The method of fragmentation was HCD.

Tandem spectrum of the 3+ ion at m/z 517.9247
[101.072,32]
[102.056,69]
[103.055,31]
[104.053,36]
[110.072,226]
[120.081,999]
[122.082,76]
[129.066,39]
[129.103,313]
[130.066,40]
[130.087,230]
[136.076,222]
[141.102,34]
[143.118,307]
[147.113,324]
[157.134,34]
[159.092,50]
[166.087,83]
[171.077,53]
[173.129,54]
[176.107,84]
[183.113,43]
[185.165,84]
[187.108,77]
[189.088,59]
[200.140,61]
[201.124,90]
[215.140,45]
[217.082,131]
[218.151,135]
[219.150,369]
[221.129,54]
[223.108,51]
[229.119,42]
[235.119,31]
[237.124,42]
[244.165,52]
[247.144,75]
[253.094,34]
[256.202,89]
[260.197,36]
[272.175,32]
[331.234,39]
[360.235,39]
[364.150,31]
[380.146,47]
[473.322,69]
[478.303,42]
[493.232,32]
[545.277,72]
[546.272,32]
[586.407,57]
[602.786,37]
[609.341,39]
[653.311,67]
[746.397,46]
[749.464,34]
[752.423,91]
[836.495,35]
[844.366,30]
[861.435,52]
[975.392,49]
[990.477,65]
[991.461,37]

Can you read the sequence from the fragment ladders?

Taking the precursor at m/z 517.9247 with its charge of 3+, we get a neutral mass of 1550.752 Da.

Here is the y series, read from the C-terminus and starting from water plus a proton (19.018):
y1 147.113: +128.095 = K
y2 218.151: +71.038 = A
y3 331.234: +113.083 = L/I
y4 478.303: +147.069 = F
y5 609.341: +131.038 = M
y6 746.397: +137.056 = H
y7 861.435: +115.038 = D
y8 990.477: +129.042 = E
Difference between MH+ and the last y ion: 561.28 = an unassigned stretch

That gives <561.28>EDHMFLAK; these steps do not settle the rest. Leu and Ile weigh the same, so both are written L.

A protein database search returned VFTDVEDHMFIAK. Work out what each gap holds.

Gap 561.28 -> VFTDV (561.280)
The peptide's calculated mass is 1550.744 Da.

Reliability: 0.99
Peak labels:
* 147.113 = y1 +K
* 218.151 = y2 +A
* 331.234 = y3 +I
* 478.303 = y4 +F
* 609.341 = y5 +M
* 746.397 = y6 +H
* 861.435 = y7 +D
* 990.477 = y8 +E
* 545.277 = y9²⁺ +V
* 602.786 = y10²⁺ +D
* 653.311 = y11²⁺ +T
* 247.144 = b2 +VF
* 129.103 = y1-H2O
* 130.087 = y1-NH3
* 200.140 = y2-H2O
* 201.124 = y2-NH3
* 219.150 = a2
* 189.088 = internal-TD-CO
* 217.082 = internal-TD
* 229.119 = internal-VE
* 253.094 = internal-DH
* 364.150 = internal-FTD
* 102.056 = imm. E
* 104.053 = imm. M
* 110.072 = imm. H
* 120.081 = imm. F